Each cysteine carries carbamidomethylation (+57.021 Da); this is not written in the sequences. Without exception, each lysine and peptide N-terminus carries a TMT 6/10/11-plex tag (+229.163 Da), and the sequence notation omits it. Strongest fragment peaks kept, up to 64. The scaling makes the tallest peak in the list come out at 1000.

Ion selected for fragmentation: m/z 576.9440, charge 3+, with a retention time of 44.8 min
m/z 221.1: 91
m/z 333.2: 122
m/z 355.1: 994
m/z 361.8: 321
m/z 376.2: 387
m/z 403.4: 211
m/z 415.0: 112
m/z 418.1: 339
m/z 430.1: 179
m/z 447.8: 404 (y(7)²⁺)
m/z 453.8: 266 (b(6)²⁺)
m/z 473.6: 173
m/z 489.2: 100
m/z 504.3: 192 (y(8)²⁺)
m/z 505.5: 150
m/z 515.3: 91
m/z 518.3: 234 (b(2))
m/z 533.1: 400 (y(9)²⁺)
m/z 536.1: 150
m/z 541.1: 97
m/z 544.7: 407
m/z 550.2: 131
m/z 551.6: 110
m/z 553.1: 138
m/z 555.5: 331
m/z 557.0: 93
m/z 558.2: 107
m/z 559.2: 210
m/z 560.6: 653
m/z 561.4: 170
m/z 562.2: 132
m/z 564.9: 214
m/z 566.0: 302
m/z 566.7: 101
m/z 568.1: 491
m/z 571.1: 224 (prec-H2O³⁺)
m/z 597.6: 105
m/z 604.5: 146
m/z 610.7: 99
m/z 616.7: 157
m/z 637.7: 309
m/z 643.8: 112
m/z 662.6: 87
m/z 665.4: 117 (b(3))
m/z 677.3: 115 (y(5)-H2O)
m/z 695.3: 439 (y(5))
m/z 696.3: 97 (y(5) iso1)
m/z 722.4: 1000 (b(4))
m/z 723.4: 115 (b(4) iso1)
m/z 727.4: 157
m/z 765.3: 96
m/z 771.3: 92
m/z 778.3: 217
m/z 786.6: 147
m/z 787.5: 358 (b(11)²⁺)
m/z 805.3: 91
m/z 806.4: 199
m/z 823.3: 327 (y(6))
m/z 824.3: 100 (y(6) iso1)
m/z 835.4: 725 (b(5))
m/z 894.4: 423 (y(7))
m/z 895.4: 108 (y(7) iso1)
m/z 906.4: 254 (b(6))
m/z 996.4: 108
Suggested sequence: CQFGLAQECLHH
Match confidence: firm, 99%
Molecular formula: C71[13C]4H114N21[15N]O21S2
Mass error: +1.6 ppm
Matched intensity: 39%
Bonds covered: 7 of 11
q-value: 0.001
Protein: Coatomer subunit beta' (COPB2, P35606)
Protein's organism: Homo sapiens
Observed mass: 1727.810 Da
Peptide ends: one end was not made by the enzyme
Residues the ladder does not order: C1-Q2, E8-H11

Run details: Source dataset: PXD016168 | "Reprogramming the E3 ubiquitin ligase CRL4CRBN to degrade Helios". This one is from Homo sapiens. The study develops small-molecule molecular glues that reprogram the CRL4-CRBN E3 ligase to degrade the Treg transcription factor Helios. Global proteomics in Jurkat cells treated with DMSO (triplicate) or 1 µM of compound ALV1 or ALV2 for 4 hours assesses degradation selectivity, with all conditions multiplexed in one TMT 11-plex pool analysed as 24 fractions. The sample: run type: fraction series; strain: Jurkat; material: cells; health: T-cell acute lymphoblastic leukemia cell line; time: 4 hours; tmt channels: vehicle (DMSO) x3, ALV1 1 µM, ALV2 1 µM; fraction: 6. The proteins were cleaved with trypsin. Fragmentation was carried out by CID, with Orbitrap Fusion Lumos as the instrument. Fragments were measured at unit resolution, so match them within 0.5 m/z.